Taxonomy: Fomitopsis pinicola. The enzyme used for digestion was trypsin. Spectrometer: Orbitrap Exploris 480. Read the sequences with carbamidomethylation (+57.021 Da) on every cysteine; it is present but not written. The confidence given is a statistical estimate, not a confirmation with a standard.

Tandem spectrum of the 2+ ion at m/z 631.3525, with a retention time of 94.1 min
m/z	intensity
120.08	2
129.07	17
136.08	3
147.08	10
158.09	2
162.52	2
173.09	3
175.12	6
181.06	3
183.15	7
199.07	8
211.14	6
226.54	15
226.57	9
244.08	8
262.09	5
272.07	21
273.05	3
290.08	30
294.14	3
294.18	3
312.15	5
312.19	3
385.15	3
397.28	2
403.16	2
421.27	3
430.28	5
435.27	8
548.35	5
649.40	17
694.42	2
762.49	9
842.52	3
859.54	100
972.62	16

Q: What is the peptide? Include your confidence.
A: ECLPLTIFLR
Estimated confidence: 0.99
Lower-ranked matches: -

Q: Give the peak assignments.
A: y1 at 175.12, y3 at 435.27, y4 at 548.35, y5 at 649.40, y6 at 762.49, y7 at 859.54, y7 2+ at 430.28, y8 at 972.62, b2 at 290.08, b3 at 403.16, y1-NH3 at 158.09, y7-NH3 at 842.52, y7-H2O 2+ at 421.27, b2-H2O at 272.07, b3-H2O at 385.15, a2 at 262.09, internal-LP-CO at 183.15, internal-LP at 211.14, imm F at 120.08

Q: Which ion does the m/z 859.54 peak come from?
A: Ion: y7. m/z: 859.54. Corresponds to the last 7 residues (PLTIFLR), charge 1+.

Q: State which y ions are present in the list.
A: y1, y3, y4, y5, y6, y7 and y8.